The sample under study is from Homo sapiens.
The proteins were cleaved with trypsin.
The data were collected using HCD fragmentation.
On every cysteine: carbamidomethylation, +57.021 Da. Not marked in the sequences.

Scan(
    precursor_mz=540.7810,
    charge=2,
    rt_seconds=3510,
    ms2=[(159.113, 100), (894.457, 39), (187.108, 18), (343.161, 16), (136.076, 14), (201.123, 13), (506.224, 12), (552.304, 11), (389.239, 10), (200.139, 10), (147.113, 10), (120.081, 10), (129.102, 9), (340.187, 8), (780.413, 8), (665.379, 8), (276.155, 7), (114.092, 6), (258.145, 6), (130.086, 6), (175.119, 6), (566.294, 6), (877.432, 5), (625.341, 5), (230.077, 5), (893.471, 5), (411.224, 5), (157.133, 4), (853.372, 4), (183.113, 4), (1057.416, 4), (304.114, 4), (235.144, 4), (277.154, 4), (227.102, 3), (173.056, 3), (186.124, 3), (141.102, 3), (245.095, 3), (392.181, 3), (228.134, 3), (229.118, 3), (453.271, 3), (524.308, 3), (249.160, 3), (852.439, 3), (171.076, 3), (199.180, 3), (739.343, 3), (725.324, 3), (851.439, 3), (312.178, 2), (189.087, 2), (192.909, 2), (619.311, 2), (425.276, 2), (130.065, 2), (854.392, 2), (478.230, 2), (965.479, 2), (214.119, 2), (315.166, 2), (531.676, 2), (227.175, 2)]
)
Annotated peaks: 147.11 = y1+ +K | 276.16 = y2+ +Q(deam) | 389.24 = y3+ +I | 552.30 = y4+ +Y | 780.41 = y6+ +DL | 894.46 = y7+ +N | 187.11 = b2+ +SV | 129.10 = y1-H2O+ | 130.09 = y1-NH3+ | 258.15 = y2-H2O+ | 877.43 = y7-NH3+ | 159.11 = a2+ | 186.12 = internal-VN-CO | 201.12 = internal-DL-CO | 214.12 = internal-VN | 229.12 = internal-DL | 230.08 = internal-ND | 249.16 = internal-LY-CO | 277.15 = internal-LY | 343.16 = internal-NDL | 392.18 = internal-DLY | 506.22 = internal-NDLY | 136.08 = imm(Y)
Interpretation: SVNDLYIQ(deam)K [firm]
Modifications: deamidation on Q8
Elemental formula: C48H77N11O17
Precursor mass error: -2.3 ppm
Matched intensity: 66%
Species: Homo sapiens
Residues the ladder does not order: S1-V2, D4-L5